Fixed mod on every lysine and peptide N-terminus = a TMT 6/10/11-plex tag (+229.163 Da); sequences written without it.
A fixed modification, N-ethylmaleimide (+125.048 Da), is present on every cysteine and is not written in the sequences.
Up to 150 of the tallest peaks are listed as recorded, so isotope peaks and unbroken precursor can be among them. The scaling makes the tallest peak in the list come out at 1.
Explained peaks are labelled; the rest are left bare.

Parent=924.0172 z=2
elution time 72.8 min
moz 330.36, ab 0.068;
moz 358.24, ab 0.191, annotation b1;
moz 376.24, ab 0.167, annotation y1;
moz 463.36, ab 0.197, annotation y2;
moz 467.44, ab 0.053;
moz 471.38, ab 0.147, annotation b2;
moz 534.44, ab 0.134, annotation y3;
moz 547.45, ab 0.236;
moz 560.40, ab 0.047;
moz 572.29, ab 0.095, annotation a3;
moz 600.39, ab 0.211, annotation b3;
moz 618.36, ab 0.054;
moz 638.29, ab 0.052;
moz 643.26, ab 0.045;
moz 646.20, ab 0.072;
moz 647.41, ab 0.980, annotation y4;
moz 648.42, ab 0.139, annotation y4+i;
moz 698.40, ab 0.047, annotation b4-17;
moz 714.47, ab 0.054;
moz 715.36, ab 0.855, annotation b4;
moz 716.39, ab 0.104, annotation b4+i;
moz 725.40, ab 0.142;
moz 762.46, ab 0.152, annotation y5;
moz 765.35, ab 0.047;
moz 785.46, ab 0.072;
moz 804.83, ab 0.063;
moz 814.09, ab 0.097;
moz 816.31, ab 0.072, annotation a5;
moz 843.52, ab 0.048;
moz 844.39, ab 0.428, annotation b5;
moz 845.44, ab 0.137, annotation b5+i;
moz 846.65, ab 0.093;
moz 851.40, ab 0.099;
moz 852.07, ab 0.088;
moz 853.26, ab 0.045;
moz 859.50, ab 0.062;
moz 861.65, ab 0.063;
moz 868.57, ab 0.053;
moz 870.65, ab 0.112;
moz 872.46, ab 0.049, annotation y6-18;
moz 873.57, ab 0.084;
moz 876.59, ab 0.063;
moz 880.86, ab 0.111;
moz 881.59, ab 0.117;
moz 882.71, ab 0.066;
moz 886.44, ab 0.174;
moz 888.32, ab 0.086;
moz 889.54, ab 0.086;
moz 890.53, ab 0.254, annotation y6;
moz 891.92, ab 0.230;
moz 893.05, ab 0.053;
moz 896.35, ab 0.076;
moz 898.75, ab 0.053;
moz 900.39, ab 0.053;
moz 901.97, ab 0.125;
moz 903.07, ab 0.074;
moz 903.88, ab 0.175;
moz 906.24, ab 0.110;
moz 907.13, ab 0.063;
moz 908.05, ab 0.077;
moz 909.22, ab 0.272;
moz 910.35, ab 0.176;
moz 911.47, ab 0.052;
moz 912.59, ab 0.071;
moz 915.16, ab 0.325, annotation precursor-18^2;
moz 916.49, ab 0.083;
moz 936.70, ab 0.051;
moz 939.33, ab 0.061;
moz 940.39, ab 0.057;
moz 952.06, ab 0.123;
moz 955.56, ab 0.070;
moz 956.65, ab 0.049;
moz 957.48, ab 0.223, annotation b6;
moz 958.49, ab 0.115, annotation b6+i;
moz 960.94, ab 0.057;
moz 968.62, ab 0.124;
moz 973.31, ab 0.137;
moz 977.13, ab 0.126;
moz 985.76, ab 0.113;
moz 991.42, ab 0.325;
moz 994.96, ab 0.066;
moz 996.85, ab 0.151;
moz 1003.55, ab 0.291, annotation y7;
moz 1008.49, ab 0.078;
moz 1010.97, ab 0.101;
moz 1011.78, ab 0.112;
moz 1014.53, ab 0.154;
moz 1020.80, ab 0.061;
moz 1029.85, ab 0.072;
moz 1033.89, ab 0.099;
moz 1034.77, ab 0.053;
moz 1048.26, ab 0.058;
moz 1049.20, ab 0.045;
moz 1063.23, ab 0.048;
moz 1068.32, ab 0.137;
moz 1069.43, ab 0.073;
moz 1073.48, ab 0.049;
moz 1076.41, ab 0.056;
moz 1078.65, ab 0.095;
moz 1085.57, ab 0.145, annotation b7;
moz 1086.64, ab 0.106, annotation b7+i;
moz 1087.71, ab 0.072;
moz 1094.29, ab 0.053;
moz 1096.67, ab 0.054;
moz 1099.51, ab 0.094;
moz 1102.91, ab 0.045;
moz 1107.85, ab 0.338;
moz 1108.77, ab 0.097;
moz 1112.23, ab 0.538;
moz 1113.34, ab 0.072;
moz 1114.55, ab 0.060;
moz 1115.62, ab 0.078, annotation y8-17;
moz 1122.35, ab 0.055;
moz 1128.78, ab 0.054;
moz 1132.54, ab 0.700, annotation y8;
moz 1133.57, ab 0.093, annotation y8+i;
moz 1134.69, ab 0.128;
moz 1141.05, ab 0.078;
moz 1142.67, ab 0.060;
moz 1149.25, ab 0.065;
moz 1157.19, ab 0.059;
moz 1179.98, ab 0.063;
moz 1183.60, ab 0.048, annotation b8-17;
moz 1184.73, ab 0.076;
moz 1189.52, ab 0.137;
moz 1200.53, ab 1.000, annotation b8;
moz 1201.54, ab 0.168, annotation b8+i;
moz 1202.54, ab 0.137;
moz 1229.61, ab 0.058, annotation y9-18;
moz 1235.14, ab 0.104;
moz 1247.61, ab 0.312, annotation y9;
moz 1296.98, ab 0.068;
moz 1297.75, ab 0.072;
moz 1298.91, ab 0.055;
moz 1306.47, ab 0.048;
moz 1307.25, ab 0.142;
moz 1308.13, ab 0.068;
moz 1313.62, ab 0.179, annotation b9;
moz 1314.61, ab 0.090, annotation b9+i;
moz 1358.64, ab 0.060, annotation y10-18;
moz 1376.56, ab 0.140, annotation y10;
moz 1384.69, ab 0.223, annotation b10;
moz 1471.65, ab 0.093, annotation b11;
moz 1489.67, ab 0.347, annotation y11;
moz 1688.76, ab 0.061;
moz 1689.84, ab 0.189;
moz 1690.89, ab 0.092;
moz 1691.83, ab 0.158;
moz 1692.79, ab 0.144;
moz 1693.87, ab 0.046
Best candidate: QLEDELQDLASK (confidence 99%)
PTMs: only the fixed ones | Elemental formula: C74[13C]8H137N17[15N]2O28 | Calculated mass: 1846.0090 Da | Precursor mass error: +5.9 ppm | Bond coverage: 11 of 11 | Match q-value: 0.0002 | Measured neutral mass: 1846.020 Da | Order taken from the database: none

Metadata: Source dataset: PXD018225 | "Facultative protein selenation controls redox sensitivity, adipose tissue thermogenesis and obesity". Taxon: Mus musculus. Proteins were digested with trypsin. Instrument: LTQ Orbitrap Velos, CID. Expect fragment mass errors of up to 0.5 m/z.